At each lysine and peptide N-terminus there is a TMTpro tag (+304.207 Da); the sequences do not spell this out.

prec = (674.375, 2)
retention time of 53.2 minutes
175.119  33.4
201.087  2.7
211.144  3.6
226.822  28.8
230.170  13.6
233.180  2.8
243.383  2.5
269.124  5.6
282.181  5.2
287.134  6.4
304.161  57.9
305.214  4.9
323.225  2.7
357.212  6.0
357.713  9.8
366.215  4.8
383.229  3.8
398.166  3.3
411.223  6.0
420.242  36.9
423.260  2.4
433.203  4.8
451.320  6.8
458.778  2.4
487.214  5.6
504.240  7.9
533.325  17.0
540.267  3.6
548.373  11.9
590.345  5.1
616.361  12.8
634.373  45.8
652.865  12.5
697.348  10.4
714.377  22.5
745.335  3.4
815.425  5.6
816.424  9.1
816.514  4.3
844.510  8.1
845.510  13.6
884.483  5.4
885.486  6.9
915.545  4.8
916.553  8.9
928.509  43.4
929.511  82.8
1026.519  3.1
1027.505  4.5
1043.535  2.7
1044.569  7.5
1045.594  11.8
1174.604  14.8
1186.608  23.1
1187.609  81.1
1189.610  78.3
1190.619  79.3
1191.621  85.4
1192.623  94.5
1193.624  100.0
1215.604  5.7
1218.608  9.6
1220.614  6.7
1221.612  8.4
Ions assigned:
y2	304.16
b3	634.37
y8	928.51
b1	420.24
y1	175.12
y6	714.38
b2	533.33
b3-H2O	616.36
y6-NH3	697.35
b5	844.51
y4	504.24
y2-NH3	287.13
int. PIAE	411.22
y4-NH3	487.21
y7	815.43
int. PIA	282.18
intact tag	305.21
b6	915.55
y3	433.20
a5	816.51
int. TPIA	383.23
int. PIAEE	540.27
Match: DLTPIAEER, confident, 99%
Modifications: only the fixed ones
Explained intensity: 29%
Cleavages seen: 7 of 8
Source protein: Putative formyltransferase (Bd1681, Q6MMF2)
Measured neutral mass: 1346.735 Da

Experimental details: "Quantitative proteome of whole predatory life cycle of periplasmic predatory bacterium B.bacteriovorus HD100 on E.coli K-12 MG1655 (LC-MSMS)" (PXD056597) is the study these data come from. Sample organism: Bdellovibrio bacteriovorus HD100. The sample: strain: HD100 and K-12 MG1655; material: cell pellet; genotype: wild type; medium: Ca/HEPES buffer. The peptides result from digestion with trypsin. The experiment used Orbitrap Fusion Lumos as its mass spectrometer.